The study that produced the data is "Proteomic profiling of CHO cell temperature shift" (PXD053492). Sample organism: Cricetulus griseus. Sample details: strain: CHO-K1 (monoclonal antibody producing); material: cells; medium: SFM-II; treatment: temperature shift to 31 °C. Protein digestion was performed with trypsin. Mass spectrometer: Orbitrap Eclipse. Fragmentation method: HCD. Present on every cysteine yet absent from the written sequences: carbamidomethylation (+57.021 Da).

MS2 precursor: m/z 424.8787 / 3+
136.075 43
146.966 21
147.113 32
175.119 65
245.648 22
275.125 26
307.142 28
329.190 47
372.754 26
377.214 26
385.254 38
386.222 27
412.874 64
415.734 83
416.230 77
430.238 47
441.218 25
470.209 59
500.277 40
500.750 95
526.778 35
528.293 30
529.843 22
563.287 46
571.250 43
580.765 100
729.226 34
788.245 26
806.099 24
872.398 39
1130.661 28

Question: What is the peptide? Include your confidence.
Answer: IRETTTTYCK [99%]

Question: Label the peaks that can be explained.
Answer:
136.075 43 immonium Y
146.966 21 ?
147.113 32 y1
175.119 65 ?
245.648 22 ?
275.125 26 ?
307.142 28 y2
329.190 47 ?
372.754 26 ?
377.214 26 ?
385.254 38 ?
386.222 27 ?
412.874 64 ?
415.734 83 ?
416.230 77 ?
430.238 47 ?
441.218 25 ?
470.209 59 y3
500.277 40 b4
500.750 95 ?
526.778 35 ?
528.293 30 ?
529.843 22 ?
563.287 46 ?
571.250 43 y4
580.765 100 ?
729.226 34 ?
788.245 26 ?
806.099 24 ?
872.398 39 ?
1130.661 28 ?

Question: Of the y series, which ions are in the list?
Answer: y1, y2, y3 and y4.

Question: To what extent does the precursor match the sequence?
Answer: Theoretical m/z = 424.8799, thus error = -2.9 ppm.

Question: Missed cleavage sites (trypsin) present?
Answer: Number missed: 1, directly after R2.